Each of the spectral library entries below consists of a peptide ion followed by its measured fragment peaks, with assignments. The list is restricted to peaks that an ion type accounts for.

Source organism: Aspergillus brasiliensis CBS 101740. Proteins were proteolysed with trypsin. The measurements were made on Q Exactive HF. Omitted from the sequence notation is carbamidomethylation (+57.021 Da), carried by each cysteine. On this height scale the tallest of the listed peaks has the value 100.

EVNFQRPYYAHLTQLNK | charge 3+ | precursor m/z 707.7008
(147.113, 15) y1
(201.123, 100) a2
(211.107, 13) b2-H2O
(229.117, 13) b2
(230.113, 9) internal TQ
(244.129, 9) y2-NH3
(261.155, 27) y2
(325.150, 16) b3-H2O
(343.199, 7) internal LTQ
(374.239, 14) y3
(427.249, 20) y7^2
(472.217, 7) b4-H2O
(502.296, 6) y4
(603.345, 23) y5
(694.330, 11) b11-H2O^2
(694.833, 14) b11-NH3^2
(701.690, 10) prec-H2O^3
(702.026, 15) prec-NH3^3
(703.338, 17) b11^2
(716.429, 28) y6
(750.868, 6) b12-H2O^2
(751.376, 8) b12-NH3^2
(756.385, 7) b6-H2O
(759.873, 6) b12^2
(774.387, 8) b6
(801.387, 14) b13-H2O^2
(810.396, 7) b13^2
(853.483, 18) y7
(865.419, 16) b14-H2O^2
(874.432, 17) b14^2
(889.966, 14) y14^2
(921.957, 6) b15-H2O^2
(924.510, 10) y8
(930.967, 8) b15^2
(938.473, 13) y15-NH3^2
(946.992, 35) y15^2
(1016.499, 6) b8-H2O
(1034.497, 7) b8
(1179.560, 6) b9-H2O
(1197.559, 7) b9
(1240.599, 12) a10
(1250.601, 21) b10-H2O
(1251.588, 13) b10-NH3
(1268.606, 28) b10
(1347.681, 7) y11
Certainty: very strong, 99%